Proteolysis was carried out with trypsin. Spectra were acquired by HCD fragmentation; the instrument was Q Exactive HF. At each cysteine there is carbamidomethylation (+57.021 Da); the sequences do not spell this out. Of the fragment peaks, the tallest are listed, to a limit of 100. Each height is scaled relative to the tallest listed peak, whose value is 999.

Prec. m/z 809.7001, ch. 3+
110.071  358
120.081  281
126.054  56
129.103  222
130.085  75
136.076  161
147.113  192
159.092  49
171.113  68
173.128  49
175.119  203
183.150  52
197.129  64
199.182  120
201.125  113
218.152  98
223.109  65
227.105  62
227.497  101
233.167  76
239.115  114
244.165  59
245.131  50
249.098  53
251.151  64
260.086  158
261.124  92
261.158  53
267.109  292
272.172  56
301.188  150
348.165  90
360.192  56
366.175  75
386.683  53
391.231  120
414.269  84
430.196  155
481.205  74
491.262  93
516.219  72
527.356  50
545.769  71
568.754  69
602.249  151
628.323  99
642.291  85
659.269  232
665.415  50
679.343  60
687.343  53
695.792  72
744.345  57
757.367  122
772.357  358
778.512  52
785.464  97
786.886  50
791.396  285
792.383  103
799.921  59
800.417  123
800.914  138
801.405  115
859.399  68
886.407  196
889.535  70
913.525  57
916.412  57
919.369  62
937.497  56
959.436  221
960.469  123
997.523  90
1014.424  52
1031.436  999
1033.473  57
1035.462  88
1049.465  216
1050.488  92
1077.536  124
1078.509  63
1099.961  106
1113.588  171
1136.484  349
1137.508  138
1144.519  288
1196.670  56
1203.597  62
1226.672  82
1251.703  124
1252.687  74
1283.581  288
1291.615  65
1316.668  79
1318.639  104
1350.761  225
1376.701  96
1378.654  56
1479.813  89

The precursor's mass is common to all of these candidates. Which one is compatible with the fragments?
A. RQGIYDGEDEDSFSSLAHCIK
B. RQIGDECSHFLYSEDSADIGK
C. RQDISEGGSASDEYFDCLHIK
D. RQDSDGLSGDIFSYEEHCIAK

Option D. Matched b and y ions by option: 2 for A, 2 for B, 1 for C and 22 for D.

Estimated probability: 0.99
Peak identities:
mz,ion
1031.436,b10
110.071,imm. H
772.357,b7
1136.484,y9
1144.519,b11
1283.581,y10
120.081,imm. F
659.269,b6
129.103,y1-H2O
1049.465,y8
886.407,y7
147.113,y1
136.076,imm. Y
260.086,internal SDG
430.196,b8^2
602.249,b5
757.367,y6
201.125,y2-NH3
628.323,y5
218.152,y2
491.262,y4
642.291,y10^2
130.085,y1-NH3
516.219,b10^2
568.754,y9^2
171.113,internal GL
859.399,b8
1291.615,b12
916.412,b9
1378.654,y11-H2O
261.158,internal IF
386.683,b7^2
1014.424,b10-NH3
Further peaks fit a co-eluting peptide: HEVDMQVLHLLGPK (2+), giving y2 244.165, b2 267.109, y3 301.188, b3 366.175, y4 414.269, b4 481.205, y5 527.356